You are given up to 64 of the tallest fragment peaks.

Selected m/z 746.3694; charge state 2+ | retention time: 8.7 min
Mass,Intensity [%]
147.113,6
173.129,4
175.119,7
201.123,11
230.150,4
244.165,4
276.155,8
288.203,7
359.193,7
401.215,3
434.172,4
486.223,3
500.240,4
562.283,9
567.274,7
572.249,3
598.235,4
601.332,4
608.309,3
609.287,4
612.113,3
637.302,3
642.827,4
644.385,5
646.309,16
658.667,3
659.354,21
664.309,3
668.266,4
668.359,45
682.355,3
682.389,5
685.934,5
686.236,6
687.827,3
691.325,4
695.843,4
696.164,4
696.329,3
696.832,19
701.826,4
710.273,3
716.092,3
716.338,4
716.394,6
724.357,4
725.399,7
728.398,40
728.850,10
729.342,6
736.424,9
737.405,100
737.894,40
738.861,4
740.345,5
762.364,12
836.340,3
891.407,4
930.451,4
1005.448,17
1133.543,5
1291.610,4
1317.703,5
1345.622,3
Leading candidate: VTGTKNEAESAQEK
Assignment confidence: 99%
Modifications: none
Molecular formula: C60H102N18O26
Share of listed intensity explained: 30%
Backbone bonds with an ion: 10 of 13
From protein: SWIRM domain-containing protein (TGME49_286920, S8FBF5)
Residues: 637-650
Identified fragments:
y13^2	696.832
y9	1005.448
y12^2	646.309
y7	762.364
b2	201.123
y5	562.283
y2	276.155
b4	359.193
y10^2	567.274
y1	147.113
y10	1133.543
b9	930.451
b6	601.332
y6	691.325
a2	173.129
y11-NH3^2	609.287
b10-H2O^2	500.240
y12	1291.610
y8	891.407
a3	230.150
y13-H2O^2	687.827
GTKN internal	401.215
y12-H2O^2	637.302
b13-H2O^2	664.309
b13	1345.622

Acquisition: Organism(s): Toxoplasma gondii ME49. Sample conditions: extract: streptavidin enrichment of biotinylated proteins, in-gel tryptic digest. The protease used was trypsin.